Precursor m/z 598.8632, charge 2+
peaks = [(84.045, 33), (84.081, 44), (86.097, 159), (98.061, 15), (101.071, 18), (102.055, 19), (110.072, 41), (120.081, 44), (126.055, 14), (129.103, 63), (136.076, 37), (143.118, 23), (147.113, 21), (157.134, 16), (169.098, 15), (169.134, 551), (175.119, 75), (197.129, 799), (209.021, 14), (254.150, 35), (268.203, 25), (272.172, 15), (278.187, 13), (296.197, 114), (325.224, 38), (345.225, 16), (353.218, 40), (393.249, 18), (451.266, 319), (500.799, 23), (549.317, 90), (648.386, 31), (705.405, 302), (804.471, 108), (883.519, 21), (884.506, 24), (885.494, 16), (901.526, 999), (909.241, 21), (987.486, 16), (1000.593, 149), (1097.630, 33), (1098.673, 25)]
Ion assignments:
L/I immonium	86.097
F immonium	120.081
a2	169.134
y1	175.119
b2	197.129
PVG internal	254.150
a3	268.203
b3-H2O	278.187
b3	296.197
y3	345.225
VPVG internal	353.218
b4	393.249
y9 2+	451.266
y10 2+	500.799
y5	549.317
y6	648.386
y7	705.405
y8	804.471
y9-NH3	884.506
y9	901.526
y10	1000.593
Sequence: VPVPVGVGFGIR (confidence 99%)
Mods: none
Error: +3.4 ppm
Bond coverage: 8 of 11
Observed mass: 1195.712 Da
Order not fixed by the main ion series: V1-P2, G8-F9, G10-I11

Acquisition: The material is from Burkholderia sp. H5.7(2011). Experimental condition: strain: SRS-46; genome: SAMN08567954; material: cells; treatment: uranyl nitrate; dose: 1000 µM uranium; time: 1 day; medium: 4 M medium with 0.04% yeast extract. Peptides were produced with trypsin as the protease. Instrument for these spectra: Q Exactive.